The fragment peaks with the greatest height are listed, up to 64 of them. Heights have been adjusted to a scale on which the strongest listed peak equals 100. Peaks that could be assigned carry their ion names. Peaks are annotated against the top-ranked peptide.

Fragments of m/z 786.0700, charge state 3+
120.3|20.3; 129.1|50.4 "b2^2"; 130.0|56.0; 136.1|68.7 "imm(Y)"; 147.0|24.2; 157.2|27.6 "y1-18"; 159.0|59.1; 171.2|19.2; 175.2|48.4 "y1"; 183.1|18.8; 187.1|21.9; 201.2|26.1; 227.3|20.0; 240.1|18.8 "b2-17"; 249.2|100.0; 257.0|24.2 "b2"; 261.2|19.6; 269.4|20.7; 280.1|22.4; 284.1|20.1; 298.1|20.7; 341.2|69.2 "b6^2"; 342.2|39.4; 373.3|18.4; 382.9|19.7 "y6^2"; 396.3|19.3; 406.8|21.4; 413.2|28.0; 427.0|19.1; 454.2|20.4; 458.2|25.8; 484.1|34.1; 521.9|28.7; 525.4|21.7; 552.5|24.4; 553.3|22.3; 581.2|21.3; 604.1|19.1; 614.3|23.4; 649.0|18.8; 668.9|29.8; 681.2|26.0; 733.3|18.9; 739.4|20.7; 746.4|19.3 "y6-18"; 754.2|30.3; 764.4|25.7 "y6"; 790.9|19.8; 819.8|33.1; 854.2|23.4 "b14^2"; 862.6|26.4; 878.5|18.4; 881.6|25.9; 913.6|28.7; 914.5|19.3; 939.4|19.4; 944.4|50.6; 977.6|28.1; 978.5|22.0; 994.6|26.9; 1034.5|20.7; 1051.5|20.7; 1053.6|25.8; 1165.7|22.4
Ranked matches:
1. KQHLSSLQYYC(+57.02)ALNALQYR | low
2. LALSSDAYGGRFYQLVLC(+57.02)GHK selected as M+1 | very low
Another sequence also explains some of the peaks.

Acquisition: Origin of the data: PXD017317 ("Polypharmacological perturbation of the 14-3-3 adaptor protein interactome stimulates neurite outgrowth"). Material from Rattus norvegicus was analysed. Conditions of this sample: material: cortical neuron lysate; time: 7 days in vitro; extract: GST-14-3-3 epsilon pull-down. Protein digestion was performed with trypsin. Spectrometer: Orbitrap Fusion. Fragment m/z values are accurate only to about 0.5.